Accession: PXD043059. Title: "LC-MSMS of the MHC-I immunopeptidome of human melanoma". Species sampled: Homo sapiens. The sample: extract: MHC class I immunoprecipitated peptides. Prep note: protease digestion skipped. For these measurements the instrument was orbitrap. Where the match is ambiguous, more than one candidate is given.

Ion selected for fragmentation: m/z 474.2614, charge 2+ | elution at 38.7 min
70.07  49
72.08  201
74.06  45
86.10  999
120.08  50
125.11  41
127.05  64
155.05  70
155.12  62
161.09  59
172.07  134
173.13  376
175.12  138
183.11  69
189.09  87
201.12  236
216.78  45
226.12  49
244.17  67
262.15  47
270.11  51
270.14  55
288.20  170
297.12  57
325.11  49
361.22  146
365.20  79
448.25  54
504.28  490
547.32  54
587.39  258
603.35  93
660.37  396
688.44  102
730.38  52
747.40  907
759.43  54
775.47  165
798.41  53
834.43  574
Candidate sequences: {"LSSGVSEIR": "high, 99%"}
Modifications: none; Chemical formula: C39H70N12O15; Theoretical neutral mass: 946.5084 Da; Error: -0.1 ppm; Explained intensity: 72%; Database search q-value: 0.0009; Stretches of unproven order: S6-E7
Peak annotations: 175.12 -> y1 | 288.20 -> y2 | 504.28 -> y4 | 603.35 -> y5 | 660.37 -> y6 | 747.40 -> y7 | 834.43 -> y8 | 201.12 -> b2 | 730.38 -> y7-NH3 | 365.20 -> y7-H2O²⁺ | 183.11 -> b2-H2O | 270.14 -> b3-H2O | 173.13 -> a2 | 72.08 -> immonium V | 86.10 -> immonium L/I